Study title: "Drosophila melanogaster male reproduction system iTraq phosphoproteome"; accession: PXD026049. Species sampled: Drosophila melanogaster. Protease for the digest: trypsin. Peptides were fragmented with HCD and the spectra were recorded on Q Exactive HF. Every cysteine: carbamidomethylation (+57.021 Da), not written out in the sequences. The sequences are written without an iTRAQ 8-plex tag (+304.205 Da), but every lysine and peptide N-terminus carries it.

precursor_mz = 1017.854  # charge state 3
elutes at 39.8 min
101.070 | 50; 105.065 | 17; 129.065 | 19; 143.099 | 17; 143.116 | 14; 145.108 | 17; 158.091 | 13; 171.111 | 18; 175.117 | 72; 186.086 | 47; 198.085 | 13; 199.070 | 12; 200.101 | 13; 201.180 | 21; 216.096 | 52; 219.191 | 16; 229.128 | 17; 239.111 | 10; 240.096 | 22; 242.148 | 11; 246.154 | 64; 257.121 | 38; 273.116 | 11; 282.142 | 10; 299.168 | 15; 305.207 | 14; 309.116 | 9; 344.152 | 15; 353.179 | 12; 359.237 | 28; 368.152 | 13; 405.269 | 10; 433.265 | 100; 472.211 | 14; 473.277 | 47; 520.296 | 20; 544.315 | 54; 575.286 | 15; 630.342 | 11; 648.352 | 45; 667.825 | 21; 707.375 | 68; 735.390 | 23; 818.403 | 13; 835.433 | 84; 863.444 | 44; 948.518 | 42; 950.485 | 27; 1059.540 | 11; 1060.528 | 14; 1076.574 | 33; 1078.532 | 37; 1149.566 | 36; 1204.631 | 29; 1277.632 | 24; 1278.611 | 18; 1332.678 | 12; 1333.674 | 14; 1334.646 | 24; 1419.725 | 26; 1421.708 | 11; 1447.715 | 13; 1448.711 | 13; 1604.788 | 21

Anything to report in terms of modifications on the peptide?
Nope.

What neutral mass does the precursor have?
3050.540 Da, calculated as (m/z − 1.00728) × 3.

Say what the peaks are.
101.070 (imm. Q), 143.116 (internal GL-CO), 158.091 (y1-NH3), 171.111 (internal GL), 175.117 (y1), 186.086 (internal QG), 198.085 (internal SQ-H2O), 200.101 (internal QA), 216.096 (internal SQ), 229.128 (y2-NH3), 242.148 (internal QI), 246.154 (y2), 257.121 (internal QQ), 273.116 (internal GQS), 299.168 (internal QGL), 305.207 (intact tag), 344.152 (internal QSQ), 359.237 (y3), 405.269 (a1), 433.265 (b1), 472.211 (internal QSQQ), 473.277 (y4), 520.296 (b2), 544.315 (y5), 630.342 (b3-H2O), 648.352 (b3), 707.375 (y6), 735.390 (b4), 818.403 (y7-NH3), 835.433 (y7), 863.444 (b5), 948.518 (y8), 950.485 (b6), 1059.540 (y9-NH3), 1060.528 (b7-H2O), 1076.574 (y9), 1078.532 (b7), 1149.566 (b8), 1204.631 (y10), 1277.632 (b9), 1332.678 (y11), 1333.674 (y11 13C), 1334.646 (b10), 1419.725 (y12), 1447.715 (b11), 1448.711 (b11 13C), 1604.788 (y14)

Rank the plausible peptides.
QSQSQSQAQGLGQSQQQIQYANIAR
Confidence: 0.99